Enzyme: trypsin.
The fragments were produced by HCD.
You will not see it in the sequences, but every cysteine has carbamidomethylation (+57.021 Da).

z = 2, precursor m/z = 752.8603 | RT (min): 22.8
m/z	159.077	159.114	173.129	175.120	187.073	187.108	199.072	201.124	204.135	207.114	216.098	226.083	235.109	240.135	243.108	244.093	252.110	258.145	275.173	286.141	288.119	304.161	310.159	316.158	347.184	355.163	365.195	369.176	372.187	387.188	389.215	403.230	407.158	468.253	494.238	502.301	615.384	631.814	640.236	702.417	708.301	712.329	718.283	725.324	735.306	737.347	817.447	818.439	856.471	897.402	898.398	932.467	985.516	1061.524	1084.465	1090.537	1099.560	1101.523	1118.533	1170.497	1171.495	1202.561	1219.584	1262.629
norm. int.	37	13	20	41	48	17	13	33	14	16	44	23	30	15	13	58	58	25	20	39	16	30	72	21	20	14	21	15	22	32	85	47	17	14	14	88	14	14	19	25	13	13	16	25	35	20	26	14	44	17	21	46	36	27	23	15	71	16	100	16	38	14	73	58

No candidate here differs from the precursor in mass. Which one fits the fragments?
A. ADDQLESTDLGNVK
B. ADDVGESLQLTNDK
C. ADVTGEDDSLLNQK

C
b and y ions matched to peaks: 1 for A, 1 for B and 13 for C.

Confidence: 99%
Peak identities: a2 at 159.077 | b2 at 187.073 | a3 at 258.145 | y2 at 275.173 | b3 at 286.141 | int TGE at 288.119 | b4-H2O at 369.176 | y3-NH3 at 372.187 | b4 at 387.188 | y3 at 389.215 | y4 at 502.301 | y5 at 615.384 | y6 at 702.417 | y7 at 817.447 | y8 at 932.467 | y9 at 1061.524 | y10-NH3 at 1101.523 | y10 at 1118.533 | y11-NH3 at 1202.561 | y11 at 1219.584